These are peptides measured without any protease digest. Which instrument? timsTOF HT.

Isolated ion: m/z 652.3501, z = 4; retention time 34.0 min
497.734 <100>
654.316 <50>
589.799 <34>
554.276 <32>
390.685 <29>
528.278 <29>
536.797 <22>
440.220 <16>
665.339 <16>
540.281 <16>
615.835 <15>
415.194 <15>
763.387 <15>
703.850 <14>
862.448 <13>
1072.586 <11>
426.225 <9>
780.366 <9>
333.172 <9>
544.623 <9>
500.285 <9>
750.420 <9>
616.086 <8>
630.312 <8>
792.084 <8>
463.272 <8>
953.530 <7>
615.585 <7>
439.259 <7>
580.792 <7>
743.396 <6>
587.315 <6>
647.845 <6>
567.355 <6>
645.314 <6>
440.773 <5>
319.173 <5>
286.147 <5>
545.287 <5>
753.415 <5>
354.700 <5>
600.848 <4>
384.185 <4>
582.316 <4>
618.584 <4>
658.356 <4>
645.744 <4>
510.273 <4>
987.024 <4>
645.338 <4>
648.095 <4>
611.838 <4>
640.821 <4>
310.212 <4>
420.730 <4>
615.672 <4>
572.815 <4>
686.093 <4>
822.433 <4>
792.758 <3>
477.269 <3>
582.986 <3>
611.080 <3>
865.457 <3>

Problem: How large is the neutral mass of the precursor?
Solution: Applying (m/z − 1.00728) × 4 yields 2605.371 Da.

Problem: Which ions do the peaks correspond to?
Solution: y7 at 763.387, y8 at 862.448, y10 at 1072.586, y10^2+ at 536.797, y11^2+ at 600.848, y14^2+ at 750.420, b2 at 286.147, b3 at 415.194, b4 at 528.278, b5 at 665.339, b5^2+ at 333.172, b6 at 780.366, b6^2+ at 390.685, b7^2+ at 440.220, b8^2+ at 497.734, b9^2+ at 554.276, b10^2+ at 589.799, b11^2+ at 654.316, b12^2+ at 703.850, b14^3+ at 544.623, b15^3+ at 582.316, b17^2+ at 987.024, b17^3+ at 658.356, b21^3+ at 792.084, b4-18 at 510.273, b10-18^2+ at 580.792, b11-18^2+ at 645.314, a4 at 500.285, precursor-18^4+ at 647.845, precursor-17^4+ at 648.095, internal PLV at 310.212, internal PLVE at 439.259, internal PLVEK at 567.355

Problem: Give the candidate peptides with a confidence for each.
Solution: {"[Acetyl]-SRELHDVDLAEVKPLVEKGESIT": "99%"}

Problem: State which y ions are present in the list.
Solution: y7, y8, y10, y11 and y14.

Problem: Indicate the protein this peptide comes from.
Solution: Protein NDRG1 (Ndrg1, Q62433), residues 2 to 24.

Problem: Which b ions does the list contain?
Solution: b2, b3, b4, b5, b6, b7, b8, b9, b10, b11, b12, b14, b15, b17 and b21.

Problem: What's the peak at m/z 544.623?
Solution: Peak m/z 544.623 -> b14^3+: the first 14 residues (SRELHDVDLAEVKP), charge 3+.